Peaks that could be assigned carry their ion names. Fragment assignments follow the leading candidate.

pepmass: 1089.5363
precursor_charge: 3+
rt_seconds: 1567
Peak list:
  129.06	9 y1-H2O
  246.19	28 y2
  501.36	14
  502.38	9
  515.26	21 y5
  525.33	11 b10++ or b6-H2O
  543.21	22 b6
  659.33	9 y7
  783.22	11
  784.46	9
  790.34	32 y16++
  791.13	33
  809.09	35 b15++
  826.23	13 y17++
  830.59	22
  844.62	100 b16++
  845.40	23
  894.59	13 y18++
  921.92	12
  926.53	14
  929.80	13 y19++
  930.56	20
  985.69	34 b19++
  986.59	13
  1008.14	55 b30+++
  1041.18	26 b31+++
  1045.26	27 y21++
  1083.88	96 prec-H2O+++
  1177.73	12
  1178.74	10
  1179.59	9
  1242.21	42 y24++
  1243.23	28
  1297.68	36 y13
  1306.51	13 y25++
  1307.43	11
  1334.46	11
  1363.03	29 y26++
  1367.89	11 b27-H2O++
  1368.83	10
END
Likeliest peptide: ATAAEVLKHQEETAHAPGQPLHCSTGSPGDVK - high, 90%
Formula: C138H220N42O48S
Calculated monoisotopic mass: 3265.5786 Da
Precursor mass error: +2.6 ppm

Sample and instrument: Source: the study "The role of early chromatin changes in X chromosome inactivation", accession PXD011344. The sample originates from Mus musculus. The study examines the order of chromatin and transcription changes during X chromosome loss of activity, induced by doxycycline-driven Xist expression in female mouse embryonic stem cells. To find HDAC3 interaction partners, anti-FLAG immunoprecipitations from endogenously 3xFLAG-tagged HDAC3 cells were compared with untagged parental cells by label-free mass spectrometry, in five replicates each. Sample conditions: strain: TX1072 female embryonic stem cell line or derived clone; material: embryonic stem cell nuclear extract; extract: anti-FLAG immunoprecipitation, on-bead digest. The peptides result from digestion with trypsin. For these measurements the instrument was Orbitrap Fusion and fragmentation was done by HCD. Fragment tolerance: 0.5 m/z.